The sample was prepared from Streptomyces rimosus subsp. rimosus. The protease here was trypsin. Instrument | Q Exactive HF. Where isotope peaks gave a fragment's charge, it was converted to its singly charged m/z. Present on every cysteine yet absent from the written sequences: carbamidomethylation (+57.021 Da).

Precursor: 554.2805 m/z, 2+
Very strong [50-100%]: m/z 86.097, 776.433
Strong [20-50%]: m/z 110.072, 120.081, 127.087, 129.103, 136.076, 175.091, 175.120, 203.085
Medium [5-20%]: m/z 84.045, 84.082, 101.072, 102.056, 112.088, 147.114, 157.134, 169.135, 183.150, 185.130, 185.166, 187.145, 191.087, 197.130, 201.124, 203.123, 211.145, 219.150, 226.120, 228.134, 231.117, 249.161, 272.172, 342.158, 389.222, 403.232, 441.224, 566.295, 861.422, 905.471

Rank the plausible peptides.
* AMEPLYVER (prob. 99%)

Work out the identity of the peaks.
175.120 = y1, 403.232 = y3, 566.295 = y4, 776.433 = y6, 905.471 = y7, 203.085 = b2, 175.091 = a2, 183.150 = int PL-28, 211.145 = int PL, 84.045 = imm(E-18), 86.097 = imm(L/I), 102.056 = imm(E), 112.088 = imm(R-17), 136.076 = imm(Y)

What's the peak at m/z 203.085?
The ion b2 gives the peak at m/z 203.085; it corresponds to the first 2 residues (AM), charge 1+.